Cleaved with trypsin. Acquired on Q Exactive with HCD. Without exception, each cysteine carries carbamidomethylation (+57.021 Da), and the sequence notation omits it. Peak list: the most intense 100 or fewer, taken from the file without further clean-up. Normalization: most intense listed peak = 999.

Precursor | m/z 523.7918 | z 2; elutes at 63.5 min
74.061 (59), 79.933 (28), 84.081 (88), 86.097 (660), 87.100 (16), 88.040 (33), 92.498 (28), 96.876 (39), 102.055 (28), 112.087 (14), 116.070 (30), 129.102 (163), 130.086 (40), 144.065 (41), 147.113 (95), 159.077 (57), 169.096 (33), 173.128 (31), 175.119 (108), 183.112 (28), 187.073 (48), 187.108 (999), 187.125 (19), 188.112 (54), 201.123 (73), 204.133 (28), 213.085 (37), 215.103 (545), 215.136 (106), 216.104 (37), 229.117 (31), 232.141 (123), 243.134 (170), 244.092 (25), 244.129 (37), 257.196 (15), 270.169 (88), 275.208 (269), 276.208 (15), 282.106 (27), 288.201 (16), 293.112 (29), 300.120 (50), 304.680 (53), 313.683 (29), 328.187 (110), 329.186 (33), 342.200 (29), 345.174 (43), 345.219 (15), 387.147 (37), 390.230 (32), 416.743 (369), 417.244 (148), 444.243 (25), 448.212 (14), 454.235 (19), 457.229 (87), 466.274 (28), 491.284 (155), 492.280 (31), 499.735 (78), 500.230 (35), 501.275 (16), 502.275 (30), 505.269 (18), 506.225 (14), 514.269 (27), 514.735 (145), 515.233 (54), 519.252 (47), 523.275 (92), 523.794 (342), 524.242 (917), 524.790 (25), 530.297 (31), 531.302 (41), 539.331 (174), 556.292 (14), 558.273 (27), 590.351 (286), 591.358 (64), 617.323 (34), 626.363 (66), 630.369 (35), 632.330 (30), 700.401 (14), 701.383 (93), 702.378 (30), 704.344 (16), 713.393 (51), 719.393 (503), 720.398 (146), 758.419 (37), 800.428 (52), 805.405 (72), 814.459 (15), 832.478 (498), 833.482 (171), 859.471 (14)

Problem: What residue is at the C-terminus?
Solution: That is lysine (K).

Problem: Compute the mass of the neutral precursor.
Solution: First m/z − 1.00728, then × 2: 1045.569 Da.

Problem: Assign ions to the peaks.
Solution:
- 147.113: y_1 +K
- 275.208: y_2 +K
- 491.284: y_4 +TD
- 590.351: y_5 +V
- 719.393: y_6 +E
- 832.478: y_7 +I
- 416.743: y_7++
- 466.274: y_8++ +V
- 215.103: b_2 +DV
- 328.187: b_3 +I
- 457.229: b_4 +E
- 129.102: y_1-H2O
- 130.086: y_1-NH3
- 257.196: y_2-H2O
- 701.383: y_6-H2O
- 88.040: a_1
- 187.108: a_2
- 173.128: internal VT-CO
- 183.112: internal VT-H2O
- 201.123: internal VT
- 229.117: internal EV
- 243.134: internal IE
- 244.129: internal DK
- 342.200: internal VIE
- 444.243: internal VTDK
- 74.061: immonium T
- 84.081: immonium K-NH3
- 86.097: immonium L/I
- 102.055: immonium E
- 87.100: immonium L/I isotope
- 188.112: a_2 isotope
- 216.104: b_2 isotope
- 276.208: y_2 isotope
- 417.244: y_7++ isotope
- 591.358: y_5 isotope
- 720.398: y_6 isotope
- 833.482: y_7 isotope

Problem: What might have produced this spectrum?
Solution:
#1 DVIEVTDKK (0.99)

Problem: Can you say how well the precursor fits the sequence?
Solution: m/z calculated: 523.7900. Resulting error: +3.3 ppm.

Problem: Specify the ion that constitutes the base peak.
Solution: Ion a_2 is the peak at m/z 187.108: the first 2 residues (DV), charge 1+, minus CO.